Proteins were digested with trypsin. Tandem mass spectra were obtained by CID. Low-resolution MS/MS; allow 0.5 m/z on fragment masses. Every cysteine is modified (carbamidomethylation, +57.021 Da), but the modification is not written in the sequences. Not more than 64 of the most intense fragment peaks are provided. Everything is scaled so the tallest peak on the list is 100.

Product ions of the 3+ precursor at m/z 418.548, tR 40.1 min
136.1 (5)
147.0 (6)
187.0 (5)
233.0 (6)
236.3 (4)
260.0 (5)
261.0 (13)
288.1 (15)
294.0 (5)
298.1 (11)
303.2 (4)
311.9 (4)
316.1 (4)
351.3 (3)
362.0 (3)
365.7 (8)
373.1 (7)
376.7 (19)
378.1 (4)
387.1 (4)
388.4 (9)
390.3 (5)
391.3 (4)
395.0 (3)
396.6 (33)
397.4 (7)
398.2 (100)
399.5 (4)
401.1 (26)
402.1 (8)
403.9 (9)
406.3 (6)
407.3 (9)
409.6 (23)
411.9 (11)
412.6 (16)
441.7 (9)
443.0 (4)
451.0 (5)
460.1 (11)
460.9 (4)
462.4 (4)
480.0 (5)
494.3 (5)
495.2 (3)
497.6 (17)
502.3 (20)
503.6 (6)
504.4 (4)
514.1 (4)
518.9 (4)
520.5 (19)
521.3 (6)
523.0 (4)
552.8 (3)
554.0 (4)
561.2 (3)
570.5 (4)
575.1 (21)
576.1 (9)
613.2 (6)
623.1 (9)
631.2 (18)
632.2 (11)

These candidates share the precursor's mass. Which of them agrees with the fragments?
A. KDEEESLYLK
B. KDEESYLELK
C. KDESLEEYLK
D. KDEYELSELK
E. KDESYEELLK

E; KDESYEELLK. b and y ions matched in the spectrum: 13 for A, 9 for B, 10 for C, 7 for D and 15 for E.

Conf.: 98%
Peak labels: 136.1: Imm-Y; 147.0: y1; 260.0: y2; 376.7: b6++; 398.2: y6++; 412.6: p-H2O+++; 460.1: b4; 460.9: b4 M+1; 497.6: b8++; 502.3: y4; 623.1: b5; 631.2: y5